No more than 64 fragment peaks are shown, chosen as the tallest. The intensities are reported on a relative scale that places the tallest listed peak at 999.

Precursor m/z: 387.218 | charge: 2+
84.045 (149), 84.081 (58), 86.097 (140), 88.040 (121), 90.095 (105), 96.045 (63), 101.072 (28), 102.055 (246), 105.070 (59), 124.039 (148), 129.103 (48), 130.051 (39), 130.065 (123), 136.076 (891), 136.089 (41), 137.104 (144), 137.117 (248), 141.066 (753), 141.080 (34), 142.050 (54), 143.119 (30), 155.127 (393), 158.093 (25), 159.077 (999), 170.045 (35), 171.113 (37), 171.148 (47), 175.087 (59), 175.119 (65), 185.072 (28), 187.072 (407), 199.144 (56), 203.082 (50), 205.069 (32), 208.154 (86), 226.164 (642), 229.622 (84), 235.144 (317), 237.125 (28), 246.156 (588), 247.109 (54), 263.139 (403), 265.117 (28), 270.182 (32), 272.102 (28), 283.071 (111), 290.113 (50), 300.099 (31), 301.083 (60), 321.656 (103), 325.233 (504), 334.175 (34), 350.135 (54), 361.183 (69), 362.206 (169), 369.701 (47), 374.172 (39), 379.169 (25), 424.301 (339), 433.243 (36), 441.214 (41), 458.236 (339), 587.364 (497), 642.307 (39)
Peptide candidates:
1. GEYVVAK[+8.0142], probability 99%
Mods: a heavy SILAC label on K7 | Chemical formula: C29[13C]6H56N6[15N]2O11 | Calculated mass: 772.4211 Da | Intensity explained: 62% | Backbone bonds with an ion: 5 of 6 | Organism: Homo sapiens | Precursor neutral mass: 772.421 Da | Order not shown by the fragments: G1-E2
Peak assignments:
84.045 149 immonium E-H2O
84.081 58 n/a
86.097 140 n/a
88.040 121 n/a
90.095 105 n/a
96.045 63 n/a
101.072 28 n/a
102.055 246 immonium E
105.070 59 n/a
124.039 148 n/a
129.103 48 n/a
130.051 39 n/a
130.065 123 n/a
136.076 891 immonium Y
136.089 41 n/a
137.104 144 n/a
137.117 248 y1-H2O
141.066 753 n/a
141.080 34 n/a
142.050 54 n/a
143.119 30 int(VA-CO)
155.127 393 y1
158.093 25 n/a
159.077 999 a2
170.045 35 n/a
171.113 37 int(VA)
171.148 47 int(VV-CO)
175.087 59 n/a
175.119 65 n/a
185.072 28 n/a
187.072 407 b2
199.144 56 int(VV)
203.082 50 n/a
205.069 32 n/a
208.154 86 y2-H2O
226.164 642 y2
229.622 84 n/a
235.144 317 int(YV-CO)
237.125 28 n/a
246.156 588 n/a
247.109 54 n/a
263.139 403 int(YV)
265.117 28 n/a
270.182 32 int(VVA)
272.102 28 n/a
283.071 111 n/a
290.113 50 n/a
300.099 31 n/a
301.083 60 n/a
321.656 103 n/a
325.233 504 y3
334.175 34 n/a
350.135 54 b3
361.183 69 n/a
362.206 169 int(YVV)
369.701 47 n/a
374.172 39 n/a
379.169 25 n/a
424.301 339 y4
433.243 36 int(YVVA)
441.214 41 n/a
458.236 339 n/a
587.364 497 y5
642.307 39 n/a

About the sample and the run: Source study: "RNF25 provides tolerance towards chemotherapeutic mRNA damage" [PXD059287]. In terms of species, the sample is from Homo sapiens. Digestion was done with trypsin. Peptides were fragmented with HCD and the spectra were recorded on Q Exactive Plus.